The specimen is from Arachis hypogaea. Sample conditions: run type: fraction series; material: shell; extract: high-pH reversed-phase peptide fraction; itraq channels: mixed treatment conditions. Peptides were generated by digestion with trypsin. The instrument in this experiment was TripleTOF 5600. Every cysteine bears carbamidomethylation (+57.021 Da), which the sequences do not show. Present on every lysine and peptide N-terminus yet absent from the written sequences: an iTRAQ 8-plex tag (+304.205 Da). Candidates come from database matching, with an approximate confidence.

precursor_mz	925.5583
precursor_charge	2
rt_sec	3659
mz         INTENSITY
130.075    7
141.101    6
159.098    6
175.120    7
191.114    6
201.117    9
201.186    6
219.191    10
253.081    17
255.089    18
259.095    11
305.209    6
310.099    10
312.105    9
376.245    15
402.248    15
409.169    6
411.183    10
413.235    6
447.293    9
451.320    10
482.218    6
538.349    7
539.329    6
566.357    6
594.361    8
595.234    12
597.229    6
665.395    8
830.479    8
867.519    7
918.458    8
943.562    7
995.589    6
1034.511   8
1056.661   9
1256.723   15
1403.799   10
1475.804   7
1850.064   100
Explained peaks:
175.120 → y1+ +R
402.248 → y3+ +LN
830.479 → y7+
943.562 → y8+ +L
1056.661 → y9+ +I
1256.723 → y11+ +AE
1403.799 → y12+ +F
376.245 → b1+ +A
447.293 → b2+ +A
594.361 → b3+ +F
665.395 → b4+ +A
566.357 → a3+
Peptide: AAFAEILSILDLNR
ID confidence: 99%
Mods: only the fixed ones
Calculated monoisotopic mass: 1849.0616 Da
Mass error: +21.8 ppm
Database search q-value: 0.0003
Precursor neutral mass: 1849.102 Da
Stretches of unproven order: S8-D11, L12-N13